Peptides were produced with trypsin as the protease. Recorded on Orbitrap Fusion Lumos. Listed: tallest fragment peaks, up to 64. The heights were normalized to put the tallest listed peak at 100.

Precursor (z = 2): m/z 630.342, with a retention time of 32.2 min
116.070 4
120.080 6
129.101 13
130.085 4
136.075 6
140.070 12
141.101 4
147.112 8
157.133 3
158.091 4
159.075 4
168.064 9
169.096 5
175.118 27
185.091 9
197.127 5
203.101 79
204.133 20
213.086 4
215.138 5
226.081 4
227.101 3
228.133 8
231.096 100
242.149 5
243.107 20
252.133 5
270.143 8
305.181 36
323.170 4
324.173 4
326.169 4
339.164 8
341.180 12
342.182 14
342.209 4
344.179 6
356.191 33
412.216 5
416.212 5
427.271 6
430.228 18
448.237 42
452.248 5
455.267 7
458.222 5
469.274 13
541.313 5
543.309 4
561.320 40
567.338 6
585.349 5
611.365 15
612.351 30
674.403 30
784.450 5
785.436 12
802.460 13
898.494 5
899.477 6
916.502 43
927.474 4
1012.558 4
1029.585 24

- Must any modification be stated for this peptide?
  Yes, the peptide carries methylation on E8.

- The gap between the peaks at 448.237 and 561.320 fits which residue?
  With a residue mass of 113.084, leucine or isoleucine (L/I) matches the gap of 113.083.

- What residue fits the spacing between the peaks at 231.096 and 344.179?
  The gap equals 113.083 and corresponds to leucine or isoleucine (L/I), which has a residue mass of 113.084.

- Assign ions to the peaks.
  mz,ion
147.112,y1 +K
204.133,y2 +G
305.181,y3 +T
448.237,y4 +E[Methyl]
561.320,y5 +I
674.403,y6 +L
802.460,y7 +Q
916.502,y8 +N
1029.585,y9 +I
231.096,b2 +TE
344.179,b3 +I
458.222,b4 +N
129.101,y1-H2O
130.085,y1-NH3
430.228,y4-H2O
543.309,y5-H2O
784.450,y7-H2O
785.436,y7-NH3
898.494,y8-H2O
899.477,y8-NH3
1012.558,y9-NH3
213.086,b2-H2O
326.169,b3-H2O
203.101,a2
159.075,int TG
228.133,int IN
242.149,int QL
243.107,int NQ
356.191,int INQ
469.274,int INQL

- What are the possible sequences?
  TEINQLIE[Methyl]TGK
P(correct): 0.90

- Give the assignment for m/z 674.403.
  m/z 674.403 is labelled y6, which refers to the last 6 residues (LIETGK), charge 1+.

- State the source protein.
  Arginine--tRNA ligase (argS, A5FND6), residues 207 to 217.

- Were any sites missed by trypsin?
  No missed cleavages.

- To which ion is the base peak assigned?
  m/z 231.096 is identified as b2, representing the first 2 residues (TE), charge 1+.